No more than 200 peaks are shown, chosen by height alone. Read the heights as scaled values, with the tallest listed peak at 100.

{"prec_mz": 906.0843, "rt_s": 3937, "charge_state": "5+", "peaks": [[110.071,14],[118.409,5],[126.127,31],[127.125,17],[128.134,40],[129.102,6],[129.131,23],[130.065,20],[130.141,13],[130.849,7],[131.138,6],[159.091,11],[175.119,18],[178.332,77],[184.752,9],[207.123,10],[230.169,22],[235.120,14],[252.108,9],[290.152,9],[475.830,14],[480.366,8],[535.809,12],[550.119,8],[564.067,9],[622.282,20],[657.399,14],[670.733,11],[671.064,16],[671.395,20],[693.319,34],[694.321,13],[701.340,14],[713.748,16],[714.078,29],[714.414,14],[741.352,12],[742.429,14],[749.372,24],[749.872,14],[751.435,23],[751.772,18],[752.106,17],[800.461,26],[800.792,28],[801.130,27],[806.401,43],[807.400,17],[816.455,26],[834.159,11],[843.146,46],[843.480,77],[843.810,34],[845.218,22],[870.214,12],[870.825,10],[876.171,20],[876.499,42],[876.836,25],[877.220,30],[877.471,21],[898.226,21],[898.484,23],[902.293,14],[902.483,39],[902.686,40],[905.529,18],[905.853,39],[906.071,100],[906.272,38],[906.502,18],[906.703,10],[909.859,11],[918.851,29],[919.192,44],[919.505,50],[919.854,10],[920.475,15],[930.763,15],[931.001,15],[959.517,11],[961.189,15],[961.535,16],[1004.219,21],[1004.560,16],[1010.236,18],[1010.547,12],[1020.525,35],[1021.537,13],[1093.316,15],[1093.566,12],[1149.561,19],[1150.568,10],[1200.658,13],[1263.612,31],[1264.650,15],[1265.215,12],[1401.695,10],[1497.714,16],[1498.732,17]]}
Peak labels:
b15^3 isotope 843.480
b15^3 843.146
b17^3 isotope 919.192
y8 806.401
b16^3 isotope 876.499
reporter 128.134
y10 1020.525
b15^3 2nd isotope 843.810
y7 693.319
y12 1263.612
reporter 126.127
b17^3 918.851
b12^3 isotope 714.078
b14^3 isotope 800.792
b14^3 2nd isotope 801.130
b14^3 800.461
b16^3 2nd isotope 876.836
y14^2 749.372
reporter 129.131
b13^3 751.435
whole tag 230.169
b11^3 2nd isotope 671.395
b16^3 876.171
y6 622.282
y11 1149.561
y1 175.119
b13^3 isotope 751.772
reporter 127.125
y8 isotope 807.400
b13^3 2nd isotope 752.106
b12^3 713.748
y14 1497.714
b11^3 isotope 671.064
y14^2 isotope 749.872
b12^3 2nd isotope 714.414
p-NH3^5 902.293
b4^2 475.830
b7^2 657.399
immonium H 110.071
y7 isotope 694.321
reporter 130.141
y10 isotope 1021.537
immonium W 159.091
b11^3 670.733
y11 isotope 1150.568
reporter 131.138
Sequences that fit:
1. (tmt)-LK(tmt)LHSFESHK(tmt)DEIFQVQWSPHNETILASSGTDR picked at isotope +2 [99%]
Mods: a TMT 6/10/11-plex tag on the N-terminus, a TMT 6/10/11-plex tag on K2 and a TMT 6/10/11-plex tag on K10
Formula: C194[13C]12H318N51[15N]3O60
Bond coverage: 17 of 32
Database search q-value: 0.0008
Neutral mass: 4525.385 Da (M+2 peak)
Order taken from the database: L1-H4, S5-E7, S8-D11, W18-S19, P20-H21, T24-I25, S28-D32

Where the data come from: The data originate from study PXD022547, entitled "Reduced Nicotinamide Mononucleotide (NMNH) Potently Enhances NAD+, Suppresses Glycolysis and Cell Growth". The sample material stems from Homo sapiens. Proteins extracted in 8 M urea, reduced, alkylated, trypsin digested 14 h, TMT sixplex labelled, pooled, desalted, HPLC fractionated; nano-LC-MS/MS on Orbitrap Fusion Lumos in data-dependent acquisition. The sample: material: cultured cells. The protease used was trypsin. Instrument: Orbitrap Fusion Lumos (fragmentation by HCD).